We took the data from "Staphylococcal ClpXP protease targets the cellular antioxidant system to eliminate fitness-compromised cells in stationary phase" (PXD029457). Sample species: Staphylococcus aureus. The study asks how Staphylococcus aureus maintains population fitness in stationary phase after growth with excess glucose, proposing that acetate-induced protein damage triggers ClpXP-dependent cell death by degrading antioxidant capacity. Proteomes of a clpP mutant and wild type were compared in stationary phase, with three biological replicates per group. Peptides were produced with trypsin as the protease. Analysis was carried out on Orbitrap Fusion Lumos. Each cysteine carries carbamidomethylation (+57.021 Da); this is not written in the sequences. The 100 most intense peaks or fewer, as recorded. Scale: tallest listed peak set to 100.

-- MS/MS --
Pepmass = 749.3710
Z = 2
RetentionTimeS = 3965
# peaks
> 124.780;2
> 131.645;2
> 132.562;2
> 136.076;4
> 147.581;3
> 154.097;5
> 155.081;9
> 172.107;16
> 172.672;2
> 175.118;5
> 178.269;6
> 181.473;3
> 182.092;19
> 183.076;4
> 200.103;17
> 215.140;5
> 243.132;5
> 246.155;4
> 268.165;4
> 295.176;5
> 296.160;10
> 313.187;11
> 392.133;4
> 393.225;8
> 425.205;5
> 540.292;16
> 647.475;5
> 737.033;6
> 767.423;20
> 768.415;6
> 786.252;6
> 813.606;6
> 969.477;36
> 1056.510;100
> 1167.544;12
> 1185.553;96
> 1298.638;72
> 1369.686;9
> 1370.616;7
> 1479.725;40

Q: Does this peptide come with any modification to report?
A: No, none.

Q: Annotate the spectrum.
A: y1+ +R at 175.12, y2+ +A at 246.16, y3+ +F at 393.23, y4+ +F at 540.29, y6+ +NI at 767.42, y8+ +SD at 969.48, y9+ +S at 1056.51, y10+ +E at 1185.55, y11+ +I at 1298.64, y12+ +A at 1369.69, b2+ +QA at 200.10, b3+ +I at 313.19, y10-H2O+ at 1167.54, b2-H2O+ at 182.09, b2-NH3+ at 183.08, b3-H2O+ at 295.18, b3-NH3+ at 296.16, b4-NH3+ at 425.21, a2+ at 172.11, internal IE-CO at 215.14, internal IE at 243.13

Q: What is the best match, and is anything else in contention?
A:
- QAIESSDNIFFAR, 99%

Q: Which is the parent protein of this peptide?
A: Beta-lactam-inducible penicillin-binding protein (pbp, P07944), residues 459 to 471 (shared; other genes: 11).

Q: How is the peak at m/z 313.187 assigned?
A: The peak at m/z 313.187 comes from b3+, that is, the first 3 residues (QAI), charge 1+.

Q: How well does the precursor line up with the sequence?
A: Calculated m/z 749.3703 implies an error of +1.0 ppm.

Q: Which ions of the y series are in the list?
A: y1, y2, y3, y4, y6, y8, y9, y10, y11 and y12.